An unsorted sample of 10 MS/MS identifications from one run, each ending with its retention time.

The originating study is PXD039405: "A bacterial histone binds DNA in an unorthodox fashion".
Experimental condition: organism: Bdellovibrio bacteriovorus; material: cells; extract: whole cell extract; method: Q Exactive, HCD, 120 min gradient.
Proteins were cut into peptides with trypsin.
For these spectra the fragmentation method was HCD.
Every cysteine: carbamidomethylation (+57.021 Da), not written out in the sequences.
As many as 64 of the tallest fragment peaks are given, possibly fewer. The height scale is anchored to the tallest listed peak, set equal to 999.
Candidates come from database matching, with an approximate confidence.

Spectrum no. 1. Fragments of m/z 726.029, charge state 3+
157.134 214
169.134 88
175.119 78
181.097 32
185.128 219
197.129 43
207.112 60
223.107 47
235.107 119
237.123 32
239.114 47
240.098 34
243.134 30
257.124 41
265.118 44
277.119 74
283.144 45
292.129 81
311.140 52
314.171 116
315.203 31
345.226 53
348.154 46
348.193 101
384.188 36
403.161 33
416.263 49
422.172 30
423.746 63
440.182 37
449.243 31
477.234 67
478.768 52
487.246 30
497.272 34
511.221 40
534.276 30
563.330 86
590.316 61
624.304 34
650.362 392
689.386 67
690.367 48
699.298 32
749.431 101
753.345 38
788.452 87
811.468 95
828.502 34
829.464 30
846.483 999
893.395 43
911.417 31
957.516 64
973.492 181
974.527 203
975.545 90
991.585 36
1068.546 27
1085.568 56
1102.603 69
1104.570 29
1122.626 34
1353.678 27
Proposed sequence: ALEYFEASYQQPVSFAGLR, probability 99%
Interpreted peaks:
* 175.119 = y1
* 345.226 = y3
* 416.263 = y4
* 563.330 = y5
* 650.362 = y6
* 749.431 = y7
* 846.483 = y8
* 423.746 = y8++
* 1102.603 = y10
* 185.128 = b2
* 314.171 = b3
* 477.234 = b4
* 624.304 = b5
* 753.345 = b6
* 911.417 = b8
* 829.464 = y8-NH3
* 957.516 = y9-NH3
* 478.768 = y9-H2O++
* 1085.568 = y10-NH3
* 157.134 = a2
* 169.134 = internal-PV-CO
* 197.129 = internal-PV
* 207.112 = internal-SF-CO
* 235.107 = internal-SF
* 243.134 = internal-LE
* 257.124 = internal-QQ
* 277.119 = internal-FE
* 283.144 = internal-YF-CO
* 292.129 = internal-YQ
* 311.140 = internal-YF
* 348.154 = internal-FEA
* 422.172 = internal-EYF-H2O
* 440.182 = internal-EYF
* 511.221 = internal-YFEA
Eluted at 127.5 min

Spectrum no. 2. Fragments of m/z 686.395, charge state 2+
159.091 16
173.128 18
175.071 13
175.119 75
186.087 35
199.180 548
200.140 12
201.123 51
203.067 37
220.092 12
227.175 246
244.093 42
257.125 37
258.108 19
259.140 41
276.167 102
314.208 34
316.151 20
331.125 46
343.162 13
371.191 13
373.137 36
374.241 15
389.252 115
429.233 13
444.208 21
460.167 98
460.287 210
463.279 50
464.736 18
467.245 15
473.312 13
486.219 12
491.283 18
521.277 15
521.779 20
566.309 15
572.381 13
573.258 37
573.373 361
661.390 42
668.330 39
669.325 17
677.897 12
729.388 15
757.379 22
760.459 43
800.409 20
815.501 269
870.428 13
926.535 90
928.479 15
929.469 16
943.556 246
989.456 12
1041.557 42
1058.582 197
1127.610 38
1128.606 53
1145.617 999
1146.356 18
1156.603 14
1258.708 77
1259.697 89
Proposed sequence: ILSDQEILAITR, probability 99%
Interpreted peaks:
* 175.119 = y1
* 276.167 = y2
* 389.252 = y3
* 460.287 = y4
* 573.373 = y5
* 815.501 = y7
* 943.556 = y8
* 1058.582 = y9
* 1145.617 = y10
* 1258.708 = y11
* 227.175 = b2
* 314.208 = b3
* 429.233 = b4
* 259.140 = y2-NH3
* 926.535 = y8-NH3
* 463.279 = y8-H2O++
* 1041.557 = y9-NH3
* 521.277 = y9-NH3++
* 1127.610 = y10-H2O
* 668.330 = b6-H2O
* 199.180 = a2
* 173.128 = internal-LS-CO
* 175.071 = internal-SD-CO
* 201.123 = internal-LS
* 203.067 = internal-SD
* 244.093 = internal-DQ
* 258.108 = internal-QE
* 316.151 = internal-LSD
* 331.125 = internal-SDQ
* 371.191 = internal-QEI
* 373.137 = internal-DQE
* 444.208 = internal-LSDQ
* 460.167 = internal-SDQE
* 486.219 = internal-DQEI
* 1128.606 = y10-H2O M+1
Looks chimeric with: GQAVVNGDEVSAENIVVNLK/3 at m/z 685.70, with b2 186.087, b3 257.125, y3 374.241, y4 473.312, y5 572.381
Eluted at 117.4 min

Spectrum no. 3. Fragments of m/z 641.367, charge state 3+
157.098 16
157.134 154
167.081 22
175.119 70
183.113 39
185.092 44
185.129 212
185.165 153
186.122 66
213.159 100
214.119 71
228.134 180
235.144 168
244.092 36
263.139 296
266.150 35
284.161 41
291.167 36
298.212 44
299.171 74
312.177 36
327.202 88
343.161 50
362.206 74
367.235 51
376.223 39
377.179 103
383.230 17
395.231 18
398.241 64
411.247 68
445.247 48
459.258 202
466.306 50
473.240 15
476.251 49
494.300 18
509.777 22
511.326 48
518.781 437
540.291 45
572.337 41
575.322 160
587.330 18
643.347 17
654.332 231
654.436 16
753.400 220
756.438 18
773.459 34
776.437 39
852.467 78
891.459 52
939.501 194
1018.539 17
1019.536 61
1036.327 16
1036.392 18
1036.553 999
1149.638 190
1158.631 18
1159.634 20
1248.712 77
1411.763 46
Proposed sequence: LALNVYVLPSVVNEVHR, probability 99%
Interpreted peaks:
* 175.119 = y1
* 312.177 = y2
* 411.247 = y3
* 540.291 = y4
* 654.332 = y5
* 753.400 = y6
* 852.467 = y7
* 939.501 = y8
* 1036.553 = y9
* 518.781 = y9++
* 1149.638 = y10
* 575.322 = y10++
* 1248.712 = y11
* 1411.763 = y12
* 185.129 = b2
* 298.212 = b3
* 511.326 = b5
* 773.459 = b7
* 1018.539 = y9-H2O
* 1019.536 = y9-NH3
* 509.777 = y9-H2O++
* 395.231 = b4-NH3
* 494.300 = b5-NH3
* 157.134 = a2
* 157.098 = internal-PS-CO
* 167.081 = internal-PS-H2O
* 185.092 = internal-PS
* 185.165 = internal-VL-CO
* 186.122 = internal-NV-CO
* 213.159 = internal-VL
* 214.119 = internal-NV
* 228.134 = internal-LN
* 235.144 = internal-VY-CO
* 244.092 = internal-NE
* 263.139 = internal-VY
* 266.150 = internal-PSV-H2O
* 284.161 = internal-PSV
* 299.171 = internal-ALN
* 327.202 = internal-LNV
* 343.161 = internal-VNE
* 362.206 = internal-VYV
* 376.223 = internal-YVL
* 377.179 = internal-NVY
* 383.230 = internal-PSVV
* 398.241 = internal-ALNV
* 476.251 = internal-NVYV
Eluted at 123.8 min

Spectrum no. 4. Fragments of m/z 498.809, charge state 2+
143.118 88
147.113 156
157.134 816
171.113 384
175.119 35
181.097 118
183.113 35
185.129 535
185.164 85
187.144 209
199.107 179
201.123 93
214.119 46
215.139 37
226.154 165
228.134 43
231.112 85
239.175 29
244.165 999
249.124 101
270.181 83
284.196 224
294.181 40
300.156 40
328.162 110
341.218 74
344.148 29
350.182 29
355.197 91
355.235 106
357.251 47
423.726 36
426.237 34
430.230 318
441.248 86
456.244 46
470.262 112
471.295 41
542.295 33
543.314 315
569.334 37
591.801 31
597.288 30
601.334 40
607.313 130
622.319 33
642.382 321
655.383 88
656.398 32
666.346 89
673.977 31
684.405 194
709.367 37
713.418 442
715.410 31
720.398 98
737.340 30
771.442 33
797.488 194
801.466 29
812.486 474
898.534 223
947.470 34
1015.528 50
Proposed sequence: AIVAVIGEPK, probability 99%
Interpreted peaks:
* 147.113 = y1
* 244.165 = y2
* 430.230 = y4
* 543.314 = y5
* 642.382 = y6
* 713.418 = y7
* 812.486 = y8
* 185.129 = b2
* 284.196 = b3
* 355.235 = b4
* 226.154 = y2-H2O
* 355.197 = y3-H2O
* 157.134 = a2
* 143.118 = internal-VA-CO
* 171.113 = internal-VA
* 270.181 = internal-VAV
* 300.156 = internal-IGE
* 341.218 = internal-AVIG
Eluted at 81.9 min

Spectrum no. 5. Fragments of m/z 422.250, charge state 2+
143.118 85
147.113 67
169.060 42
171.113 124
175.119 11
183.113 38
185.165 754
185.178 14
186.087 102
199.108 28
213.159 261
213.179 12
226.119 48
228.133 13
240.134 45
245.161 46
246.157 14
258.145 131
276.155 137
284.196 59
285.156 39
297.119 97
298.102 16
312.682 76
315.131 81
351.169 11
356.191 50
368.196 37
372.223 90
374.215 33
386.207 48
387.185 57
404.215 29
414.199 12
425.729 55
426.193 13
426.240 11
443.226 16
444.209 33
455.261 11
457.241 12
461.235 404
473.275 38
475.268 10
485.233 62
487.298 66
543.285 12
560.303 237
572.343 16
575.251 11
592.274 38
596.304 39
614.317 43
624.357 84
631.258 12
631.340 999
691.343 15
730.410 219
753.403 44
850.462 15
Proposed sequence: IVAVGQEK, probability 99%
Interpreted peaks:
* 147.113 = y1
* 276.155 = y2
* 404.215 = y3
* 461.235 = y4
* 560.303 = y5
* 631.340 = y6
* 730.410 = y7
* 213.159 = b2
* 284.196 = b3
* 258.145 = y2-H2O
* 386.207 = y3-H2O
* 387.185 = y3-NH3
* 443.226 = y4-H2O
* 444.209 = y4-NH3
* 614.317 = y6-NH3
* 185.165 = a2
* 143.118 = internal-VA-CO
* 171.113 = internal-VA
* 186.087 = internal-GQ
* 228.133 = internal-AVG
* 285.156 = internal-VGQ
* 356.191 = internal-AVGQ
Looks chimeric with: EGQVPEHIQAR/3 at m/z 421.89, with y1 175.119, y2 246.157, b3 315.131, y3 374.215, b4 414.199, y4 487.298, y5 624.357, y6 753.403
Eluted at 42.9 min

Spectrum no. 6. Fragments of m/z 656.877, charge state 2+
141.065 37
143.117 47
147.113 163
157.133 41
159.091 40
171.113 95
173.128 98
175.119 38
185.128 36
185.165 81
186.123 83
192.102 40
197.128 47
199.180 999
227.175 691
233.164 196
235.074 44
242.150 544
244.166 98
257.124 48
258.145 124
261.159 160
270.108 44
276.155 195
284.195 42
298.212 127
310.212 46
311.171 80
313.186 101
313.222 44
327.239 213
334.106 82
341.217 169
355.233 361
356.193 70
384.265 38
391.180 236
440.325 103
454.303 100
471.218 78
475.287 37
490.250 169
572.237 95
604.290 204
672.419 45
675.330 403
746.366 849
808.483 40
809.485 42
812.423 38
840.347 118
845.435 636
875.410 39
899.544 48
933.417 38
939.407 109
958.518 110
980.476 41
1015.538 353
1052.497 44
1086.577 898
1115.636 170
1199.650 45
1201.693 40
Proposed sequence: ILAGLVAANVDEK, probability 99%
Interpreted peaks:
* 147.113 = y1
* 276.155 = y2
* 391.180 = y3
* 490.250 = y4
* 604.290 = y5
* 675.330 = y6
* 746.366 = y7
* 845.435 = y8
* 958.518 = y9
* 1015.538 = y10
* 1086.577 = y11
* 1199.650 = y12
* 227.175 = b2
* 298.212 = b3
* 355.233 = b4
* 258.145 = y2-H2O
* 199.180 = a2
* 327.239 = a4
* 143.117 = internal-GL-CO
* 157.133 = internal-LA-CO
* 171.113 = internal-GL
* 185.128 = internal-LA
* 242.150 = internal-LAG
* 257.124 = internal-AAN
* 284.195 = internal-LVA
* 341.217 = internal-AGLV
* 356.193 = internal-VAAN
Eluted at 98.3 min

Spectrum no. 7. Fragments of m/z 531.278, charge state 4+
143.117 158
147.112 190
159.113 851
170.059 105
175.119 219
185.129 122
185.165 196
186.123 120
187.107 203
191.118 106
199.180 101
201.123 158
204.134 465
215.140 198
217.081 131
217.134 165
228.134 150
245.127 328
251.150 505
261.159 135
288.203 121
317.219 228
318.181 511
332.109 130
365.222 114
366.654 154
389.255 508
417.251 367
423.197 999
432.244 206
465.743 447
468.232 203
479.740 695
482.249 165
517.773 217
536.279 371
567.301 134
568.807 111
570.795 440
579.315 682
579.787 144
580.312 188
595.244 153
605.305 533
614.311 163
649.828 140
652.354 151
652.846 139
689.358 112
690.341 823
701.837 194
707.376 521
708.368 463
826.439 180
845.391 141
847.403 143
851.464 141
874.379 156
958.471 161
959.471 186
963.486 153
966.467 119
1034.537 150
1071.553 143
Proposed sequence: LHLDGHGDILSSAVQFDLGK, probability 99%
Interpreted peaks:
* 147.112 = y1
* 204.134 = y2
* 317.219 = y3
* 159.113 = y3++
* 432.244 = y4
* 579.315 = y5
* 707.376 = y6
* 251.150 = b2
* 536.279 = b5
* 845.391 = b8
* 423.197 = b8++
* 958.471 = b9
* 479.740 = b9++
* 1071.553 = b10
* 708.368 = b14++
* 186.123 = y2-H2O
* 187.107 = y2-NH3
* 689.358 = y6-H2O
* 690.341 = y6-NH3
* 570.795 = b11-H2O++
* 614.311 = b12-H2O++
* 649.828 = b13-H2O++
* 201.123 = internal-LS
* 228.134 = internal-VQ
* 959.471 = b9 M+1
Eluted at 116.2 min

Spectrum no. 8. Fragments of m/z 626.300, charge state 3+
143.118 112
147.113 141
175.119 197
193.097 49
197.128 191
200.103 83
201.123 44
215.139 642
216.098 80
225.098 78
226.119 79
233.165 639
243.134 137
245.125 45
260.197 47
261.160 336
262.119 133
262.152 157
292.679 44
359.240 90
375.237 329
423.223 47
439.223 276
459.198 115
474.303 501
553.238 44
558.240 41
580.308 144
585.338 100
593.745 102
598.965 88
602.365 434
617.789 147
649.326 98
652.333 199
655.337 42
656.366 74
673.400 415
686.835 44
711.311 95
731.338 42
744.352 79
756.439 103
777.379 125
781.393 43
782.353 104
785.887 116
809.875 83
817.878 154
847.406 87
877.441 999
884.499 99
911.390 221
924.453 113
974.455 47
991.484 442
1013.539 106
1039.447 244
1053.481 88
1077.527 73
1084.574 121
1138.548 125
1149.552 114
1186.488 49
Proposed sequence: ELFDSHAEQM[Oxidation]AQVISR, probability 99%
Interpreted peaks:
* 175.119 = y1
* 262.152 = y2
* 375.237 = y3
* 474.303 = y4
* 602.365 = y5
* 673.400 = y6
* 1077.527 = y9
* 686.835 = y12++
* 744.352 = y13++
* 817.878 = y14++
* 243.134 = b2
* 245.125 = y2-NH3
* 585.338 = y5-NH3
* 292.679 = y5-H2O++
* 656.366 = y6-NH3
* 756.439 = y7-CH4SO
* 884.499 = y8-CH4SO
* 1013.539 = y9-CH4SO
* 1084.574 = y10-CH4SO
* 785.887 = y14-CH4SO++
* 711.311 = b6-H2O
* 782.353 = b7-H2O
* 911.390 = b8-H2O
* 1039.447 = b9-H2O
* 1186.488 = b10-H2O
* 593.745 = b10-H2O++
* 215.139 = a2
* 200.103 = internal-AQ
* 201.123 = internal-IS
* 225.098 = internal-SH
* 233.165 = internal-LF-CO
* 261.160 = internal-LF
Eluted at 81.9 min

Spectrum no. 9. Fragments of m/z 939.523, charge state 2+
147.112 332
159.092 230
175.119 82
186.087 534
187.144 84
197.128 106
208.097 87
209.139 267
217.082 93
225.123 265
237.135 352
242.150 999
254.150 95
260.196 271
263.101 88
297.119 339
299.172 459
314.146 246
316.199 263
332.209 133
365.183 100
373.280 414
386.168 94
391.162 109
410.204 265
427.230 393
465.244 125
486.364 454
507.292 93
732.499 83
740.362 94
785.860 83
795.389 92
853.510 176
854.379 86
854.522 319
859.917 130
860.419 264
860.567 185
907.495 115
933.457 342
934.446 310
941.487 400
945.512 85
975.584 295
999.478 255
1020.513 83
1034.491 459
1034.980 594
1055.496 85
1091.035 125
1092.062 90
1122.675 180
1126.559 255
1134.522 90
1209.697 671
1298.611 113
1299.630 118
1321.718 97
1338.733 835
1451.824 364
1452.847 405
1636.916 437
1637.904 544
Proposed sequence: LQGQIESFDQFVILLK, probability 99%
Interpreted peaks:
* 147.112 = y1
* 260.196 = y2
* 373.280 = y3
* 486.364 = y4
* 732.499 = y6
* 860.567 = y7
* 975.584 = y8
* 1122.675 = y9
* 1209.697 = y10
* 1338.733 = y11
* 1451.824 = y12
* 1636.916 = y14
* 242.150 = b2
* 299.172 = b3
* 427.230 = b4
* 1321.718 = y11-NH3
* 225.123 = b2-NH3
* 410.204 = b4-NH3
* 186.087 = internal-QG
* 217.082 = internal-ES
* 263.101 = internal-FD
* 314.146 = internal-QGQ
* 391.162 = internal-FDQ
Eluted at 136.8 min

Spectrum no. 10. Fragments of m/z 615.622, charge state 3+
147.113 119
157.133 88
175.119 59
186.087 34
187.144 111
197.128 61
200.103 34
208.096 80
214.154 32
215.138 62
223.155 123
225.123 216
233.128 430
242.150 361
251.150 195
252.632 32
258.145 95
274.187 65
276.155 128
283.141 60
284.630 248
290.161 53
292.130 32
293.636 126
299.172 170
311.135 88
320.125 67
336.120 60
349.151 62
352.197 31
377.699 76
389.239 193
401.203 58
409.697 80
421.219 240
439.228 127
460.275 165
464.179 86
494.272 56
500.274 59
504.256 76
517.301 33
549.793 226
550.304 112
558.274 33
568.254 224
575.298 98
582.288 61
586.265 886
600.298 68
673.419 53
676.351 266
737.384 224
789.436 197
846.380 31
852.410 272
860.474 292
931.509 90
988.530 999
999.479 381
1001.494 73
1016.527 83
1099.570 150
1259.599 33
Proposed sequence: HITSM[Oxidation]PYFDGYQLEK, probability 99%
Interpreted peaks:
* 147.113 = y1
* 276.155 = y2
* 389.239 = y3
* 517.301 = y4
* 737.384 = y6
* 852.410 = y7
* 999.479 = y8
* 1259.599 = y10
* 251.150 = b2
* 352.197 = b3
* 439.228 = b4
* 586.265 = b5
* 293.636 = b5++
* 846.380 = b7
* 258.145 = y2-H2O
* 500.274 = y4-NH3
* 421.219 = b4-H2O
* 568.254 = b5-H2O
* 284.630 = b5-H2O++
* 223.155 = a2
* 558.274 = a5
* 320.125 = internal-FDG
* 336.120 = internal-TSM[Oxidation]
* 349.151 = internal-GYQ
* 464.179 = internal-DGYQ
Looks chimeric with: LQGAALTDALEK/2 at m/z 615.34, with b2 242.150, b3 299.172, y4 460.275, y6 676.351, y7 789.436, y8 860.474, y9 931.509, y10 988.530
Eluted at 87.5 min